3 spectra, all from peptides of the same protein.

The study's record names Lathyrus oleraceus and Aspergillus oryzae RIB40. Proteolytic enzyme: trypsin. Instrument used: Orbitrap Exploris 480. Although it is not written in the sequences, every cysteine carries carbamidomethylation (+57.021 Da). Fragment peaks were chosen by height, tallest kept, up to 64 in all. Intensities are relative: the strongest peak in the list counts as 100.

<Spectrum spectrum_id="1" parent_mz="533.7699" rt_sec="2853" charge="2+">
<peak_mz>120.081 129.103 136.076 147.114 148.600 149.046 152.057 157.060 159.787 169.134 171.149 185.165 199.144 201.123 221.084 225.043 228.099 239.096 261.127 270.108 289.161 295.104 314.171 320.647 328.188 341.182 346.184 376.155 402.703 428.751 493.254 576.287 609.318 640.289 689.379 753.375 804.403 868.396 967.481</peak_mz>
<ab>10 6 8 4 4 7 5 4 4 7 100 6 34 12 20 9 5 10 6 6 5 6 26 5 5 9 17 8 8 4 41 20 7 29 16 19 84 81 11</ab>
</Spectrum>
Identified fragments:
mz,ion
289.161,y3
346.184,y4
493.254,y5
640.289,y6
320.647,y6^2
753.375,y7
868.396,y8
199.144,b2
314.171,b3
576.287,y6-CH4SO
804.403,y8-CH4SO
171.149,a2
261.127,internal-LM[Oxidation]
328.188,internal-VDL
376.155,internal-DLM[Oxidation]
120.081,F immonium
Peptide matches: {"VVDLM[Oxidation]FGGGR": "99%"}

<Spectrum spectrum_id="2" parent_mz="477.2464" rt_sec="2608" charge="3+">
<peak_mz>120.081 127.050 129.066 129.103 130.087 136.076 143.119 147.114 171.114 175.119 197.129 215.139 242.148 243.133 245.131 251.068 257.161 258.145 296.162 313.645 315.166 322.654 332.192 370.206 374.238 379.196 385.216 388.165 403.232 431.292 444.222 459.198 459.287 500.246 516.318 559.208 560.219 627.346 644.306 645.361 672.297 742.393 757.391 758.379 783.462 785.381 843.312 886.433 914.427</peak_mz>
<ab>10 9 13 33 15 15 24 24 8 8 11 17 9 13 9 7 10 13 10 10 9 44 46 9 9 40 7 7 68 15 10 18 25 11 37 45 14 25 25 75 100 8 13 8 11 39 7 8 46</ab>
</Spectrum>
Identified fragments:
mz,ion
147.114,y1
332.192,y3
403.232,y4
516.318,y5
645.361,y6
559.208,b5
672.297,b6
785.381,b7
914.427,b8
129.103,y1-H2O
130.087,y1-NH3
257.161,y2-H2O
258.145,y2-NH3
315.166,y3-NH3
627.346,y6-H2O
644.306,a6
757.391,a7
886.433,a8
129.066,internal-AG
215.139,internal-IE-CO
243.133,internal-IE
500.246,internal-DRDL
Peptide matches: {"GDDRDLIEIAGQK": "99%"}

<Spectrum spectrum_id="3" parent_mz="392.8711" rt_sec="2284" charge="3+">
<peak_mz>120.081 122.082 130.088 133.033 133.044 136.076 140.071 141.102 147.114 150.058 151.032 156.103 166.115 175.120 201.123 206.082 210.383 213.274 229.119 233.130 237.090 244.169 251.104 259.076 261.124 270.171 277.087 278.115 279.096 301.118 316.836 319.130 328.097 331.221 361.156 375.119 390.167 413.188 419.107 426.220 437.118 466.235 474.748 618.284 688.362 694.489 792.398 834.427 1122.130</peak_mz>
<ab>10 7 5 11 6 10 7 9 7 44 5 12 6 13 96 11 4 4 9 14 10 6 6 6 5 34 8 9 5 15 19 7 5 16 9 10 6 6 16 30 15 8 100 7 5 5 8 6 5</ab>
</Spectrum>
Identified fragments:
mz,ion
175.120,y1
331.221,y2
166.115,y2^2
688.362,y5
426.220,y6^2
474.748,y7^2
316.836,y7^3
229.119,b2
618.284,b5
834.427,y6-NH3
466.235,y7-NH3^2
201.123,a2
233.130,internal-PY-CO
261.124,internal-PY
390.167,internal-PYE
136.076,Y immonium
Peptide matches: {"DIPYEIDRR": "99%"}

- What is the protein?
  Alkaline phosphatase (AO090120000280, Q2U6D9, Aspergillus oryzae).

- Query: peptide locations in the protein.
  VVDLMFGGGR (232-241), GDDRDLIEIAGQK (255-267), DIPYEIDRR (299-307).

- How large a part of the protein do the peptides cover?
  The covered part amounts to 32 of 606 residues (5%).